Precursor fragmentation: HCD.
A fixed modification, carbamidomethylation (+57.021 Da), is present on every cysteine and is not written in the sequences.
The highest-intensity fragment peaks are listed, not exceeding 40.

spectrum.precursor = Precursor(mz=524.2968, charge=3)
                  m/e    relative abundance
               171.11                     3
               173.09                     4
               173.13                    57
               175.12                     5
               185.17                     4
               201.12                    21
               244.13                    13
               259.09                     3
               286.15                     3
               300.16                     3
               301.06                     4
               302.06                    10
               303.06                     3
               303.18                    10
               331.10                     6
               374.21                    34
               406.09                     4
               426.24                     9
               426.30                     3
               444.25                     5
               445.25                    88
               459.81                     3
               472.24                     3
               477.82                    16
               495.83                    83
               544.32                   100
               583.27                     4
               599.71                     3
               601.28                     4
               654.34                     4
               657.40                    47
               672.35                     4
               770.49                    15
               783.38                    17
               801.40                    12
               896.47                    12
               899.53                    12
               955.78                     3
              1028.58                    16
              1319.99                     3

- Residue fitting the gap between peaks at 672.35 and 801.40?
  That is a gap of 129.05, so it matches glutamate (E) (residue mass 129.04).

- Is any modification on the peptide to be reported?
  No modification to report.

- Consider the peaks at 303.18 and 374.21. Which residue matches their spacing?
  For a gap of 71.03, the match is alanine (A), with residue mass 71.04.

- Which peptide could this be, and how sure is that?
  TVTAAVEELLVAAQR
Conf.: confident
Next best: none

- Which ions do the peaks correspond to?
  175.12 → y_1
303.18 → y_2
374.21 → y_3
445.25 → y_4
544.32 → y_5
657.40 → y_6
770.49 → y_7
899.53 → y_8
1028.58 → y_9
201.12 → b_2
444.25 → b_5
672.35 → b_7
801.40 → b_8
286.15 → y_2-NH3
426.24 → b_5-H2O
654.34 → b_7-H2O
783.38 → b_8-H2O
896.47 → b_9-H2O
173.13 → a_2
171.11 → int(AV)
173.09 → int(TA)
244.13 → int(TAA)
259.09 → int(EE)
300.16 → int(AVE)

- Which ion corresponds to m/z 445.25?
  You are looking at y_4 at m/z 445.25, which corresponds to the last 4 residues (AAQR), charge 1+.

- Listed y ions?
  y1, y2, y3, y4, y5, y6, y7, y8 and y9.

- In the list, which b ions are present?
  b2, b5, b7 and b8.

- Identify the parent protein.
  Growth arrest and DNA damage-inducible protein GADD45 beta (GADD45B, O75293), residues 18 to 32.